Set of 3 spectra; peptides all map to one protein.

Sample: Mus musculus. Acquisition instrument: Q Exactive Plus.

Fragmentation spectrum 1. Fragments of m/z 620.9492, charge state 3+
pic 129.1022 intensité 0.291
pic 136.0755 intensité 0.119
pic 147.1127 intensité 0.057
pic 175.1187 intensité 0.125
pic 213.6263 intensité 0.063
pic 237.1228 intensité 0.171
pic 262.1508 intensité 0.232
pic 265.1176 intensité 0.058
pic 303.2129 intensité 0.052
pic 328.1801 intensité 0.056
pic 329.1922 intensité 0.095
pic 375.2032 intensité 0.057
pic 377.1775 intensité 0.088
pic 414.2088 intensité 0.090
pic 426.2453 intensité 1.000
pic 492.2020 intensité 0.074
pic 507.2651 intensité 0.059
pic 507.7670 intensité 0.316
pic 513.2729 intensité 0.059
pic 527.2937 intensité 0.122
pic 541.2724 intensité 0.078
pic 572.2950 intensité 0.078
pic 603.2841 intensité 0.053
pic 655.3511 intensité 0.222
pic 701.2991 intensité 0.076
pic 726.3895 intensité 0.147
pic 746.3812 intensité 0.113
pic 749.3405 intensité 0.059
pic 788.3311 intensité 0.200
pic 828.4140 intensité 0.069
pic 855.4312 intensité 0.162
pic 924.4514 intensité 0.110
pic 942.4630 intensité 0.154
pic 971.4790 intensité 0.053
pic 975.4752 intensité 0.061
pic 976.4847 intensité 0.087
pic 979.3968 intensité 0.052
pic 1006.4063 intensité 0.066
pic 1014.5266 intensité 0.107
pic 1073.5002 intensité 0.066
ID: REQLQAESMSC[Carbamidomethyl]DPPGR
How sure: 0.99
Assigned peaks:
- y1, 175.1187
- y4^2, 213.6263
- b5^2, 328.1801
- y3, 329.1922
- b3, 414.2088
- y4, 426.2453
- b4, 527.2937
- y5, 541.2724
- b5, 655.3511
- y6, 701.2991
- b6, 726.3895
- y7, 788.3311
- b7, 855.4312
- b8-18, 924.4514
- b8, 942.4630
- y9, 1006.4063
- b9, 1073.5002

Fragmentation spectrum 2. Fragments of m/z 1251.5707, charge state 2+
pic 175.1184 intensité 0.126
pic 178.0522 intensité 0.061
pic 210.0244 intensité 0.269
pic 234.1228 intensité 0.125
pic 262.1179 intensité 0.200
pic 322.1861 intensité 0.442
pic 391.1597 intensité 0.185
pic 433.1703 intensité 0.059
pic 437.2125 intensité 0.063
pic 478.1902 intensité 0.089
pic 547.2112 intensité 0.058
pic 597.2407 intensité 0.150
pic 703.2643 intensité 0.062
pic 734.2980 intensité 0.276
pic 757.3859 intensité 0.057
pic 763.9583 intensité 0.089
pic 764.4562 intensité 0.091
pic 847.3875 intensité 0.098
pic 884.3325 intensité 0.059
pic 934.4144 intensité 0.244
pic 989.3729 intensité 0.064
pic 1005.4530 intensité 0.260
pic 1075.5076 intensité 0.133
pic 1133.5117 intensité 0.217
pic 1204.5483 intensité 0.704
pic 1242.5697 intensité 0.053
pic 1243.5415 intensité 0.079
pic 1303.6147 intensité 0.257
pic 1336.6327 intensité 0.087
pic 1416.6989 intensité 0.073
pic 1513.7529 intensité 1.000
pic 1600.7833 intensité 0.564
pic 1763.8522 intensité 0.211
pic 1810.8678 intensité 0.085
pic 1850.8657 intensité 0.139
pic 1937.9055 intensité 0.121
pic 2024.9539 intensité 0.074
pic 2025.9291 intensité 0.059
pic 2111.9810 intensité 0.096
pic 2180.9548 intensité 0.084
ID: NFESSSSYSPLVAQASLHC[Carbamidomethyl]DFR
How sure: 0.99
Assigned peaks:
- y1, 175.1184
- a2, 234.1228
- b2, 262.1179
- y2, 322.1861
- b3, 391.1597
- y3, 437.2125
- b4, 478.1902
- b5-18, 547.2112
- y4, 597.2407
- y5, 734.2980
- y13^2, 757.3859
- y6, 847.3875
- b8-18, 884.3325
- y7, 934.4144
- b9, 989.3729
- y8, 1005.4530
- y9, 1133.5117
- y10, 1204.5483
- p-18^2, 1242.5697
- y11, 1303.6147
- y12, 1416.6989
- y13, 1513.7529
- y14, 1600.7833
- y15, 1763.8522
- y16, 1850.8657
- y17, 1937.9055
- y18, 2024.9539
- y18 iso1, 2025.9291
- y19, 2111.9810
- b20, 2180.9548

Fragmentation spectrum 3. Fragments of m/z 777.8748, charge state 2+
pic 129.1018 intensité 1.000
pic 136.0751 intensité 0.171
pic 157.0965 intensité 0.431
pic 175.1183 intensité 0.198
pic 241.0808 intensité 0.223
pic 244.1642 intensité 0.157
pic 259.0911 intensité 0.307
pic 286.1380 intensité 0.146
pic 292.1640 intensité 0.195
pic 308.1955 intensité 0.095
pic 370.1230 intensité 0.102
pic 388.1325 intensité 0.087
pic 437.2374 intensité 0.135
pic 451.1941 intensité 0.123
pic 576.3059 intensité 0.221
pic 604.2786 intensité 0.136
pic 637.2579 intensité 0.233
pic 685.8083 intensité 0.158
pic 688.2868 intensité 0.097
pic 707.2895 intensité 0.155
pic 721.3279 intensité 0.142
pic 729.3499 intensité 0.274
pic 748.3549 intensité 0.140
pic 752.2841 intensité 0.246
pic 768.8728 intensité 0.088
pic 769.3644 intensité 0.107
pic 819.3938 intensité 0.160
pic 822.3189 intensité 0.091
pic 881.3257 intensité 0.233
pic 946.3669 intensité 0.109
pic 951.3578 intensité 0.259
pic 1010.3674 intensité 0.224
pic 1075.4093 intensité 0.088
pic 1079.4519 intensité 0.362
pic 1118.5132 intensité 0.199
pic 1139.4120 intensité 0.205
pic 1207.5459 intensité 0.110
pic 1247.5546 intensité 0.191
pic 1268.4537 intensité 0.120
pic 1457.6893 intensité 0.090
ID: IAYKKEDC[Carbamidomethyl]GWER
How sure: 0.99
Assigned peaks:
- immonium Y, 136.0751
- y1, 175.1183
- y9^2, 604.2786
- y10^2, 685.8083
- y5, 707.2895
- y11^2, 721.3279
- y6, 822.3189
- y7, 951.3578
- y8, 1079.4519
- y9, 1207.5459

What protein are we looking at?
CWF19-like protein 2 (Cwf19l2, Q8BG79).

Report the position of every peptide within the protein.
IAYKKEDCGWER (271-282), NFESSSSYSPLVAQASLHCDFR (378-399), REQLQAESMSCDPPGR (446-461).

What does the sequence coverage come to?
Sequence coverage: 50/887 residues, 6%.